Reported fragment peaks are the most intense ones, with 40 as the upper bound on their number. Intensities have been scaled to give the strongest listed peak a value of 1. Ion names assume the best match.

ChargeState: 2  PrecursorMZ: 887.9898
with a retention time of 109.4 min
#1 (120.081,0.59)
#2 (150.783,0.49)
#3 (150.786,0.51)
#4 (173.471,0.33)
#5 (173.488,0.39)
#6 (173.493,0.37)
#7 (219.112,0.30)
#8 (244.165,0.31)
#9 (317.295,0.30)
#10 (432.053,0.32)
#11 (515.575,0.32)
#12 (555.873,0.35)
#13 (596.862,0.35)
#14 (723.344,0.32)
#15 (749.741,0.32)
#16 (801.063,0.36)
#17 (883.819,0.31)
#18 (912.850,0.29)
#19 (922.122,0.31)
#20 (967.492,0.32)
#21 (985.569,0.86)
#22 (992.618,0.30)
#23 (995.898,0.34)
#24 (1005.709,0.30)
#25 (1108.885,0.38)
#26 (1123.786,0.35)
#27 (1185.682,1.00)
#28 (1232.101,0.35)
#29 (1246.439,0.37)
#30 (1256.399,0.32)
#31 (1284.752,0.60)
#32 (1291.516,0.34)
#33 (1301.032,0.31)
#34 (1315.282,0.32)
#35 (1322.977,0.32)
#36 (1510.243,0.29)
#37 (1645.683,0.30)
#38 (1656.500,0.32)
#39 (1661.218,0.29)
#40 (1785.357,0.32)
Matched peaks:
- y2, 244.165
- y10, 985.569
- y12, 1185.682
- y13, 1284.752
- b2, 219.112
- imm. F, 120.081
Putative peptide: FANGTVSIANTLAGLTPK, 90%
Precursor mass error: +1.4 ppm
Explained intensity: 24%
Cleavages seen: 5 of 17
Taxon: Chlamydomonas reinhardtii
Measured neutral mass: 1773.965 Da
Residues the ladder does not order: F1-A2, N3-T5, S7-I8, A9-T16, P17-K18

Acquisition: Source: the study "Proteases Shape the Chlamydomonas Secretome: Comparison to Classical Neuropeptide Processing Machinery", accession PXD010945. Sample species: Chlamydomonas reinhardtii. Recorded for this sample: material: soluble secretome of mating gametes; extract: SDS-PAGE gel slice, tryptic digest. The protein sample was treated with trypsin for digestion. The measurements were made on Orbitrap Fusion.